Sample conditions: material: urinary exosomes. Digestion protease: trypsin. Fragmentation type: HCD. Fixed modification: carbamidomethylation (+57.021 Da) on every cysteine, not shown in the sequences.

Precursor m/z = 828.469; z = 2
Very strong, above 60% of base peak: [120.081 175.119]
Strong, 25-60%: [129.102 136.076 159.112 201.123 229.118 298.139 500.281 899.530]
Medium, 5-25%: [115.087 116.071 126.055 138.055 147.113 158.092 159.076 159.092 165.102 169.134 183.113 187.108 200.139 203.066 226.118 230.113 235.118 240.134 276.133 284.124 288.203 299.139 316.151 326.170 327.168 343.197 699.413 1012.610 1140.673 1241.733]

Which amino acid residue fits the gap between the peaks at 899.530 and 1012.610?
The distance between the peaks is 113.080, which fits the residue mass of leucine or isoleucine (L/I), 113.084.

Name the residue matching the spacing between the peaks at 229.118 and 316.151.
The interval measures 87.033 and matches serine (S), residue mass 87.032.

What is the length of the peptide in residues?
16 residues in total.

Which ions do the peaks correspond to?
158.092: y(1)-NH3, 159.076: internal TG, 159.112: internal SV-CO, 175.119: y(1), 187.108: internal SV, 200.139: internal AK, 201.123: a(2), 203.066: internal DS, 229.118: b(2), 230.113: internal TGA, 298.139: b(3)-H2O, 316.151: b(3), 326.170: internal PLD, 343.197: internal TGAI, 500.281: y(4), 699.413: y(6), 899.530: y(8), 1012.610: y(9), 1140.673: y(11)

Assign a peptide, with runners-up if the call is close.
IDSVTGAITVAKPLDR
Chance of being right: 99%